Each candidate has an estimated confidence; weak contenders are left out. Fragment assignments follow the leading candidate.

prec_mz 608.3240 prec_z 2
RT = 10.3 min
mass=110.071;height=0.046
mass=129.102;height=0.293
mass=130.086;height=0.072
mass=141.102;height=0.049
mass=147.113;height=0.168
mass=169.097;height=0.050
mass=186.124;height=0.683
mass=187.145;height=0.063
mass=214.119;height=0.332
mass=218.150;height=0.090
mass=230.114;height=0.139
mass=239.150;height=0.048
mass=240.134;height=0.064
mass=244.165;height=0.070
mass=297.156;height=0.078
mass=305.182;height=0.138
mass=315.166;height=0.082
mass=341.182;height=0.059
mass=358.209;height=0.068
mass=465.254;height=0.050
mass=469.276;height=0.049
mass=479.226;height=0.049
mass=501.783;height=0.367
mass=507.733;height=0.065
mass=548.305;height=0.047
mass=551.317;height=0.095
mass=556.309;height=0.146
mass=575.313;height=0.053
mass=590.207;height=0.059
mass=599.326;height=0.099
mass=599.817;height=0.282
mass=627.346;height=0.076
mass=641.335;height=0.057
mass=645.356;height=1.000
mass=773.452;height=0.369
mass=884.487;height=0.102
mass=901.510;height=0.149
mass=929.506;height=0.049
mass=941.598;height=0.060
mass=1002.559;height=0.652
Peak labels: 599.817 -> p-NH3++ | 599.326 -> p-H2O++ | 358.209 -> y3-NH3 | 641.335 -> b6 | 575.313 -> y5
Top hit: RAVQADEALSR
ID confidence: weak, 60%
Measured neutral mass: 1214.633 Da

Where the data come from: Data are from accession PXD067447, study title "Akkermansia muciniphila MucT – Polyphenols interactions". Organism: Akkermansia muciniphila ATCC BAA-835. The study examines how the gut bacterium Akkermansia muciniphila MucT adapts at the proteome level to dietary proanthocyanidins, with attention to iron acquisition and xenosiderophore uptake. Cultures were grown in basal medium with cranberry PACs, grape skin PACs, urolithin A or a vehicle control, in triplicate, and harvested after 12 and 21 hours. Recorded for this sample: strain: MucT (ATCC BAA-835); material: cells; medium: basal medium; treatment: vehicle control; time: 12 h. The proteins were cleaved with trypsin. The fragmentation method was HCD, and the measurements were made on Orbitrap Exploris 480.